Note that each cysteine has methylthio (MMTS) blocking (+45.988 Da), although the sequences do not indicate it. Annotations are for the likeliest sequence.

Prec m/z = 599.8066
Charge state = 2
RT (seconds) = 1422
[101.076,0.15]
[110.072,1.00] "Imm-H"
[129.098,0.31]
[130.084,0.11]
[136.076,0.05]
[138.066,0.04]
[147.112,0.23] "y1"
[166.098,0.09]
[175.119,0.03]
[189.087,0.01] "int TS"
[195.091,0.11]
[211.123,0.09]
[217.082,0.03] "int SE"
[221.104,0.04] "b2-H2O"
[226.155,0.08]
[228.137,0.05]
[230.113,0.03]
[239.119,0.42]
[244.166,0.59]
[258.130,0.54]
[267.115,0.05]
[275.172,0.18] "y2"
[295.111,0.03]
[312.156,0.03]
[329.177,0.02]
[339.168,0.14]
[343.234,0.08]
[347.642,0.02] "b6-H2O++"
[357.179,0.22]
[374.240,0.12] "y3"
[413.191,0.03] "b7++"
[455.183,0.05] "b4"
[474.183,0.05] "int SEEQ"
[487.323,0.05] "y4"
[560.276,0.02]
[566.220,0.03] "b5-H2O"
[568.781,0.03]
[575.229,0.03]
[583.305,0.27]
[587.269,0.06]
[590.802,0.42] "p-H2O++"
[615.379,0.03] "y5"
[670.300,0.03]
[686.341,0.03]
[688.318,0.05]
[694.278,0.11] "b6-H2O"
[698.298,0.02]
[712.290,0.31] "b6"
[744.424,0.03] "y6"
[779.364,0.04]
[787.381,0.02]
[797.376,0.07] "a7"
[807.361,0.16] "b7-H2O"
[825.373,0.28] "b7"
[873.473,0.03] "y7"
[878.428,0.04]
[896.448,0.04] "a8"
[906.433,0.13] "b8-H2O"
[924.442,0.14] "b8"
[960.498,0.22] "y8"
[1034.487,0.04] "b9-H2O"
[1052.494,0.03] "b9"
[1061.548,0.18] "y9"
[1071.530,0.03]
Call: HTSEEQLVQK - 0.99
Mods: none | Formula: C50H83N15O19 | Calculated monoisotopic mass: 1197.5990 Da | Precursor mass error: -0.3 ppm | Intensity explained: 51% | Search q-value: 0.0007 | Protein match: Protein disulfide-isomerase A3 (PDIA3, Q8JG64) | Position in protein: 184-193 | Taxon: Gallus gallus | Observed mass: 1197.599 Da | Termini: one end was not made by the enzyme | Residues whose order the peaks leave open: none

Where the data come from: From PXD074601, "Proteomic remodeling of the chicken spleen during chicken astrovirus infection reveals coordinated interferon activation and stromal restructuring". Sample origin: Gallus gallus. Spleen homogenized in SDS buffer, FASP digestion with trypsin/LysC after TCEP reduction and MMTS alkylation; nanoAcquity UPLC RP-18 160 min gradient, Q Exactive, data-dependent top-12 MS/MS, label-free quantification. Recorded for this sample: strain: specific-pathogen-free White Leghorn; material: spleen; time: 4 days post-infection. The peptides result from digestion with trypsin. Acquisition instrument: Q Exactive.